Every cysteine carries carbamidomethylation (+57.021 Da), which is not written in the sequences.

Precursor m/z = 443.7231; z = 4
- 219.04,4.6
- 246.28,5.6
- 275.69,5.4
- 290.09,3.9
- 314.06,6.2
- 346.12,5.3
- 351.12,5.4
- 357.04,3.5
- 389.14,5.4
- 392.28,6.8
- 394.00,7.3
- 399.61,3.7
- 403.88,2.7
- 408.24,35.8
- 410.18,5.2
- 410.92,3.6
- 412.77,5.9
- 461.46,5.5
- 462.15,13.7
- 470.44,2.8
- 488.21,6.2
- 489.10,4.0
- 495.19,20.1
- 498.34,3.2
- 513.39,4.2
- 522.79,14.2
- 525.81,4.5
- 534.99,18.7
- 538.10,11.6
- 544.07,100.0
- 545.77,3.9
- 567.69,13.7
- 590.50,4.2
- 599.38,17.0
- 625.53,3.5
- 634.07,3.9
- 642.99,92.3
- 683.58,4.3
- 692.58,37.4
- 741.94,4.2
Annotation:
290.09	b3
389.14	b4
408.24	b8-H2O++
462.15	y12+++
488.21	b5
495.19	y13+++
534.99	y9++
538.10	y14-H2O+++
544.07	y14+++
567.69	y15+++
599.38	y10++
642.99	y11++
692.58	y12++
741.94	y13++
Candidates, best first:
#1 AAM[Oxidation]VVSEEDHLKAEAR, high
Mods: oxidation on M3
Calculated monoisotopic mass: 1770.8570 Da
Precursor mass error: +3.5 ppm
Matched intensity: 75%
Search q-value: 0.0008
Protein match: Ryanodine receptor 2 (Ryr2, E9Q401)
Organism: Mus musculus
Residues the ladder does not order: E8-R16

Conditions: Organism(s): Mus musculus. Sample details: material: heart ventricle lysate. The proteins underwent trypsin digestion. Instrument: LTQ Orbitrap Discovery; fragmentation: CID. Fragments were measured at unit resolution, so match them within 0.5 m/z.